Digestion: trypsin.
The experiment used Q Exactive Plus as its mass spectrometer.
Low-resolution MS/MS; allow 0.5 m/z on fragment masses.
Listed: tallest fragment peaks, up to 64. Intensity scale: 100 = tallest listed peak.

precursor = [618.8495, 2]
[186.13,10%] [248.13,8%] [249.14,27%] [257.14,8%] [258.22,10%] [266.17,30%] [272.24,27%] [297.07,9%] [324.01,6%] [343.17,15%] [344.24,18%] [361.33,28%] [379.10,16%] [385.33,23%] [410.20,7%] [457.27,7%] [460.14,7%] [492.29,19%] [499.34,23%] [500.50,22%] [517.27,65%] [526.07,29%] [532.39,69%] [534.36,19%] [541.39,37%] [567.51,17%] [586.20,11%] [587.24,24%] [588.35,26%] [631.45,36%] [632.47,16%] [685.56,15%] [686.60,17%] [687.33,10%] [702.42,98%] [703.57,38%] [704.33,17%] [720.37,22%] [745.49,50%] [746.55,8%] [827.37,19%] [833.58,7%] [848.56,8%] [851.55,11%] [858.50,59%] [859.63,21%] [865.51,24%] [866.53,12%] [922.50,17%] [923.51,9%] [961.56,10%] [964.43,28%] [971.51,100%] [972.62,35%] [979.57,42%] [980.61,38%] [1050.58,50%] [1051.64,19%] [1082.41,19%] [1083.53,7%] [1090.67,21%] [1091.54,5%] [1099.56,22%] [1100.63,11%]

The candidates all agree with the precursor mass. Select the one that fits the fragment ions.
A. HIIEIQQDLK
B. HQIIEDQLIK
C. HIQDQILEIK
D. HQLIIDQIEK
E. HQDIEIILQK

Pick D, HQLIIDQIEK. Matched b and y fragment ions: 3 for A, 8 for B, 5 for C, 13 for D and 4 for E.

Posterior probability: 99%
Assigned peaks: {"517.27": "y4", "745.49": "y6", "858.50": "y7", "971.51": "y8", "1099.56": "y9", "266.17": "b2", "379.10": "b3", "492.29": "b4", "720.37": "b6", "848.56": "b7", "961.56": "b8", "1090.67": "b9", "248.13": "b2-H2O", "249.14": "b2-NH3", "588.35": "b5-NH3", "702.42": "b6-H2O", "703.57": "b6-H2O isotope", "746.55": "y6 isotope", "859.63": "y7 isotope", "972.62": "y8 isotope", "1091.54": "b9 isotope", "1100.63": "y9 isotope"}